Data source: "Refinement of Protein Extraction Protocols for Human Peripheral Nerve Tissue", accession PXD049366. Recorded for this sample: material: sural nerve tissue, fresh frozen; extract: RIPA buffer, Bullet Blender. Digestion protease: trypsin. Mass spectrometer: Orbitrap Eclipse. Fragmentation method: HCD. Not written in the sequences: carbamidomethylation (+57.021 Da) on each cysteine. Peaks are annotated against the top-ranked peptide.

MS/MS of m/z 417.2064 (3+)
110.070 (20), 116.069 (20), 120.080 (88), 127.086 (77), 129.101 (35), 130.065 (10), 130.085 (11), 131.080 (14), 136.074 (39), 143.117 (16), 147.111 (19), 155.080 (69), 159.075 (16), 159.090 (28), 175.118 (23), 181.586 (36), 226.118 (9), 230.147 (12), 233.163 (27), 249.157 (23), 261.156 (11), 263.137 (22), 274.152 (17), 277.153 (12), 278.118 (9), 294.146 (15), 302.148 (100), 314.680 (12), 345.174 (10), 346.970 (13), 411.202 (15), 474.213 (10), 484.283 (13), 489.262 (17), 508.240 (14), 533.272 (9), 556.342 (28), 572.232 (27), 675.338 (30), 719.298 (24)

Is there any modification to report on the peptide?
No, none.

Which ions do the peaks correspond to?
147.111 (y1 +K), 489.262 (y4 +DNL), 675.338 (y5 +W), 159.075 (b2 +SA), 474.213 (b5 +SDL), 129.101 (y1-18), 130.085 (y1-17), 131.080 (a2), 411.202 (prec-18(3+)), 159.090 (Imm-W)

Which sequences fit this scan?
SASDLTWDNLK, 99%